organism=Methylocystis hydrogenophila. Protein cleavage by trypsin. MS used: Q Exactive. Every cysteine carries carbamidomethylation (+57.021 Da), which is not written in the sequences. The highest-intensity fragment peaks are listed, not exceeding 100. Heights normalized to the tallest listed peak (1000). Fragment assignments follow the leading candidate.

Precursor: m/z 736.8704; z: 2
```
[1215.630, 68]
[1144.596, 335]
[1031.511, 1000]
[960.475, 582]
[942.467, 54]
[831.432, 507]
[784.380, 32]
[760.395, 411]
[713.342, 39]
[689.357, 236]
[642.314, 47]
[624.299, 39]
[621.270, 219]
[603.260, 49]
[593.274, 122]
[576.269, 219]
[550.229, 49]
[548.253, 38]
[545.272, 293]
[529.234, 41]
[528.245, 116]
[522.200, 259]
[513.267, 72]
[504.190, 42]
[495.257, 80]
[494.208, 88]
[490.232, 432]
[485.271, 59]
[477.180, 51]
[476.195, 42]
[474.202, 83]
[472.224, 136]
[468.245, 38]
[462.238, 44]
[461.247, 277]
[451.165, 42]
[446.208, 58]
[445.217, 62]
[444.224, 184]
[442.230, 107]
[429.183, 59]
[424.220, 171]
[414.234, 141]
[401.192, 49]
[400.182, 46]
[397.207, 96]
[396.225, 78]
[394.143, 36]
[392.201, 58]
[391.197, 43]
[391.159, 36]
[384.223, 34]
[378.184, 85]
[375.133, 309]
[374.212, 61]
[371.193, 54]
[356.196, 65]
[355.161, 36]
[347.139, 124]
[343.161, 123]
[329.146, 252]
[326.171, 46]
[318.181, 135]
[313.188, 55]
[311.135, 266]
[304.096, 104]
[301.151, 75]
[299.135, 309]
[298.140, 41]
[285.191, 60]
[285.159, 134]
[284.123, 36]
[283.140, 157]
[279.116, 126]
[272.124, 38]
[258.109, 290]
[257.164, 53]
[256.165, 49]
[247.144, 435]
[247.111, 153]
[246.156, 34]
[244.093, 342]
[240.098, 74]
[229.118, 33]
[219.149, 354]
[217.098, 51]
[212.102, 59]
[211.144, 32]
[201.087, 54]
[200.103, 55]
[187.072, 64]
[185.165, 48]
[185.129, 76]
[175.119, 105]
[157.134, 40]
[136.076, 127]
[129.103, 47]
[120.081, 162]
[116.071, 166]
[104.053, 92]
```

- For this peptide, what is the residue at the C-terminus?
  R, arginine.

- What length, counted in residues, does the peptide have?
  16 residues long.

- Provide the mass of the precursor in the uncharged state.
  Applying (m/z − 1.00728) × 2 yields 1471.726 Da.

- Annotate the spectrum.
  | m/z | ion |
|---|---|
| 175.119 | y1 +R |
| 246.156 | y2 +A |
| 374.212 | y4 +GA |
| 461.247 | y5 +S |
| 576.269 | y6 +D |
| 689.357 | y7 +I |
| 760.395 | y8 +A |
| 831.432 | y9 +A |
| 960.475 | y10 +E |
| 1031.511 | y11 +A |
| 1144.596 | y12 +L |
| 1215.630 | y13 +A |
| 187.072 | b2 +EG |
| 258.109 | b3 +A |
| 329.146 | b4 +A |
| 442.230 | b5 +L |
| 513.267 | b6 +A |
| 642.314 | b7 +E |
| 713.342 | b8 +A |
| 784.380 | b9 +A |
| 444.224 | y5-NH3 |
| 942.467 | y10-H2O |
| 472.224 | y10-NH3 2+ |
| 240.098 | b3-H2O |
| 311.135 | b4-H2O |
| 424.220 | b5-H2O |
| 495.257 | b6-H2O |
| 624.299 | b7-H2O |
| 301.151 | a4 |
| 414.234 | a5 |
| 485.271 | a6 |
| 157.134 | int AL-CO |
| 185.129 | int AL |
| 200.103 | int GAA |
| 201.087 | int AE |
| 229.118 | int ID |
| 256.165 | int AAL |
| 272.124 | int AEA |
| 313.188 | int GAAL |
| 343.161 | int AEAA |
| 371.193 | int AAID |

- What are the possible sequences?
  EGAALAEAAIDSGAAR (very high, 99%)

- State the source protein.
  Anthranilate phosphoribosyltransferase (trpD, A0ABX6EKH3, Methylocystis rosea), residues 311 to 326.

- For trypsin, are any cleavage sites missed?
  Count: 0.

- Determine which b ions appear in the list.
  b2, b3, b4, b5, b6, b7, b8 and b9.